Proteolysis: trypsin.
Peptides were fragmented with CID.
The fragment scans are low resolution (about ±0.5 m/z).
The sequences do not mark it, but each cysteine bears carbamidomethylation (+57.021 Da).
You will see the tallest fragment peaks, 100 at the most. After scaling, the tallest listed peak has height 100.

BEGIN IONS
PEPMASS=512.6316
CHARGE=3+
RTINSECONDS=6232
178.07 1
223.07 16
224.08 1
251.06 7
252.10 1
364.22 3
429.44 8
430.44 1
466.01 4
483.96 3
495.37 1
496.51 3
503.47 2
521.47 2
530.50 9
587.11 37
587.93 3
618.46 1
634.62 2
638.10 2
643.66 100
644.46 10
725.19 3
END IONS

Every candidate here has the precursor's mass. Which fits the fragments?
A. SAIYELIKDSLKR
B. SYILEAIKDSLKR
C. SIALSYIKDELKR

SYILEAIKDSLKR, choice B. Number of matched b and y ions: 5 for A, 10 for B and 2 for C.

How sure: confident, 99%
Peak assignments:
y4 503.47
y8^2 466.01
y9^2 530.50
y10^2 587.11
y11^2 643.66
y11^3 429.44
y12^2 725.19
y12^3 483.96
b2 251.06
b3 364.22
y11-H2O^2 634.62
a2 223.07